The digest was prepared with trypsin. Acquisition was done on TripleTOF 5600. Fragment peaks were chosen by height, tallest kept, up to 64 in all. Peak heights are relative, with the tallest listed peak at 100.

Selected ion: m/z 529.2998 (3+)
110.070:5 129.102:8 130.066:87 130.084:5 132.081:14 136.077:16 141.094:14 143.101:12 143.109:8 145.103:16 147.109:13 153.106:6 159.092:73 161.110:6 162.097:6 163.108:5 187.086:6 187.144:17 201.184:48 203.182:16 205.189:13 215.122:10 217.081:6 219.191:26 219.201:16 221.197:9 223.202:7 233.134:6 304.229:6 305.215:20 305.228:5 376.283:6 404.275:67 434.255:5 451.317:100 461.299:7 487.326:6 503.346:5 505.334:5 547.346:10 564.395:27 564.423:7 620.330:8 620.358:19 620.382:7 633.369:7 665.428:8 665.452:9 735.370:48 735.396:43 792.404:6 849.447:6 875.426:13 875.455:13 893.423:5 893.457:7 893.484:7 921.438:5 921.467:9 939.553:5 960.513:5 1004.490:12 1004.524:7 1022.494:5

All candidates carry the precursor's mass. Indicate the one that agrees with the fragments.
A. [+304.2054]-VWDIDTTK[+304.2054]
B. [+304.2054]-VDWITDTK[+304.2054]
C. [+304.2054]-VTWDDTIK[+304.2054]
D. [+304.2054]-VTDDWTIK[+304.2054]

(D)

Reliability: 0.99
Fragment ions: imm. W = 159.092, tag ion = 305.215, a1 = 376.283, b1 = 404.275, y1 = 451.317, b2-H2O = 487.326, b2 = 505.334, y2 = 564.395, b3 = 620.358, y3 = 665.452, b4 = 735.370, a5 = 893.457, b5 = 921.467, b6-H2O = 1004.490, b6 = 1022.494